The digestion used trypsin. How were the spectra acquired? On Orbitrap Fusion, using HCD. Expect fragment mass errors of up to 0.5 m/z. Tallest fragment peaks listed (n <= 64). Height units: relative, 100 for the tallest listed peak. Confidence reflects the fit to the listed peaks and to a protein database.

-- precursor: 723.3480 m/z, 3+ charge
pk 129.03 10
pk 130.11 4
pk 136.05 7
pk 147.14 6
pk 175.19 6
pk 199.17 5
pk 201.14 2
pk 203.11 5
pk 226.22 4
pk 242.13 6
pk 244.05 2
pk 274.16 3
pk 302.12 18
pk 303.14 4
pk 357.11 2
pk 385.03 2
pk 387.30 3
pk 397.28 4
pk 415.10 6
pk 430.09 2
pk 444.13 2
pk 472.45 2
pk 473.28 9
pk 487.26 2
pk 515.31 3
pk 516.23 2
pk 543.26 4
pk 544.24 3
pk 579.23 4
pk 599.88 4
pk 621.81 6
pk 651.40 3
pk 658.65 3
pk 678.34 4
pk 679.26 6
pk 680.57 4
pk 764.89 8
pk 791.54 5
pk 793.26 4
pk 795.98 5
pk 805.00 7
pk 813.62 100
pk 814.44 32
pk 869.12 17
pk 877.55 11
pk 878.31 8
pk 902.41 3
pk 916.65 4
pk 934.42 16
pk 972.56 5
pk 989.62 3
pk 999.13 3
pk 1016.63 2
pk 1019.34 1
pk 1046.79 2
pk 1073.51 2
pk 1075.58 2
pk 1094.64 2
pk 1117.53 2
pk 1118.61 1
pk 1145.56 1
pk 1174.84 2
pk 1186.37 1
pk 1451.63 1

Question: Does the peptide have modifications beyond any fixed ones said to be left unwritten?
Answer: Negative.

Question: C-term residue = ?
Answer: Residue: arginine (R).

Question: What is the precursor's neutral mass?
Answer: Multiplying (m/z − 1.00728) by 3 gives a neutral mass of 2167.022 Da.

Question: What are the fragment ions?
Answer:
| m/z | ion |
|---|---|
| 226.22 | y3++ +YIR |
| 678.34 | y5 +RA |
| 793.26 | y6 +D |
| 764.89 | y13++ |
| 813.62 | y14++ +P |
| 877.55 | y15++ +Q |
| 934.42 | y16++ +L |
| 203.11 | b2 +SD |
| 302.12 | b3 +V |
| 415.10 | b4 +L |
| 543.26 | b5 +Q |
| 274.16 | a3 |
| 515.31 | a5 |
| 136.05 | imm Y |

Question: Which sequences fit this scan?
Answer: SDVLQPGTEMTTDDRAYIR
Posterior probability: 0.99